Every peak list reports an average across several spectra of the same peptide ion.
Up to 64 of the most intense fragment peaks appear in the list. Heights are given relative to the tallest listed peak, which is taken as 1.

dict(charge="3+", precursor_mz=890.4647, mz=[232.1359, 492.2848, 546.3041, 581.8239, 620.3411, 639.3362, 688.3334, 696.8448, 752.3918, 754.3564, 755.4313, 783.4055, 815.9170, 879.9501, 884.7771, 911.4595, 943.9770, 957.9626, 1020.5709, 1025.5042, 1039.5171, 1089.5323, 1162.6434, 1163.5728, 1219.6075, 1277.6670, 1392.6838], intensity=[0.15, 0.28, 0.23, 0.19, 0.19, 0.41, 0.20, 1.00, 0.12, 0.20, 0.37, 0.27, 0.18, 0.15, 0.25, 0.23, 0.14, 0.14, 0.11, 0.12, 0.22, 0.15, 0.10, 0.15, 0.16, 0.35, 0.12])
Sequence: RPLLSSTPPAAADPQQQQYQFLGR
ID confidence: strong, 90%
Modified residues: none; Theoretical neutral mass: 2668.3721 Da; Bonds covered: 11 of 23; Order not shown by the fragments: R1-T7, P8-A10, P14-Q16, F21-L22, G23-R24
Marked peaks: y2 at 232.1359, y4 at 492.2848, b11^2+ at 546.3041, b12^2+ at 581.8239, y5 at 620.3411, b13^2+ at 639.3362, y11-17^2+ at 688.3334, y11^2+ at 696.8448, y12^2+ at 754.3564, b7 at 755.4313, y6 at 783.4055, b16^2+ at 815.9170, b17^2+ at 879.9501, p-17^3+ at 884.7771, y7 at 911.4595, b18^2+ at 943.9770, y17^2+ at 957.9626, b10 at 1020.5709, b19^2+ at 1025.5042, y8 at 1039.5171, b20^2+ at 1089.5323, b12 at 1162.6434, b22^2+ at 1219.6075, b13 at 1277.6670, y11 at 1392.6838

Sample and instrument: The sample material stems from Zea mays. The experiment used CID for fragmentation.